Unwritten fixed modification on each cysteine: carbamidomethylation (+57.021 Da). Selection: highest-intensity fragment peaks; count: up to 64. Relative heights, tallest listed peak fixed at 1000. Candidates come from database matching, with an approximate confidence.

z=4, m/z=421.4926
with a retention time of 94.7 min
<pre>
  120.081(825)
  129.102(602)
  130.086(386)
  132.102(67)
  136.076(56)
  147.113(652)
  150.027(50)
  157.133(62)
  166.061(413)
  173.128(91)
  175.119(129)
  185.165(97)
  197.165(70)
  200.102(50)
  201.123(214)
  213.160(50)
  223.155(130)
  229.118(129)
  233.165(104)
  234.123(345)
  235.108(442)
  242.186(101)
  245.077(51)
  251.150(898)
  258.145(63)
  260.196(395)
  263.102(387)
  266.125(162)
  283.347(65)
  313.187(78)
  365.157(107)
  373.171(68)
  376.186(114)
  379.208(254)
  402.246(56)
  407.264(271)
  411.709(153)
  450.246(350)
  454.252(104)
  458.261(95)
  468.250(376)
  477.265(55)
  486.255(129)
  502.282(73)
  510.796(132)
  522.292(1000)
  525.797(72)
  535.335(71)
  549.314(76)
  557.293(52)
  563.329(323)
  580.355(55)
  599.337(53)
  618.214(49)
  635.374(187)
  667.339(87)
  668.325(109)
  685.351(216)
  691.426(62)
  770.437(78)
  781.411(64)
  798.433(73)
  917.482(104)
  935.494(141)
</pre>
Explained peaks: 120.081 (imm(F)); 129.102 (y1-H2O); 130.086 (y1-NH3); 147.113 (y1); 200.102 (QA internal); 201.123 (DI-CO internal); 223.155 (a2); 229.118 (DI internal); 235.108 (DF-CO internal); 242.186 (y2-H2O); 245.077 (ED internal); 251.150 (b2); 258.145 (KE internal); 260.196 (y2); 263.102 (DF internal); 266.125 (HQ internal); 313.187 (QAL internal); 373.171 (KED internal); 376.186 (LDF internal); 379.208 (b3); 407.264 (y3); 450.246 (b4); 468.250 (b8++); 486.255 (LKED internal); 522.292 (y4); 535.335 (a5); 563.329 (b5); 635.374 (y5); 691.426 (b6); 917.482 (b8-H2O); 935.494 (b8)
Best candidate: IHQALKEDILDFIK, 0.99
PTMs: none
Mass error: +0.6 ppm
Bond coverage: 11 of 13
Precursor neutral mass: 1681.941 Da

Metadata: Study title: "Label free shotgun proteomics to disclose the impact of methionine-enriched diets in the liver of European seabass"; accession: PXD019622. The analysed material came from Dicentrarchus labrax. Liver protein extracted in urea/thiourea/CHAPS, 2-D cleanup, SP3 preparation, Trypsin/LysC digestion; nanoLC on 50 cm C18 EASY-Spray column coupled to Q Exactive, positive DDA top-10 HCD; TOP3 precursor-intensity label-free quantification. Experimental condition: material: liver; time: 85 days of feeding. Protease: trypsin. Spectrometer: Q Exactive.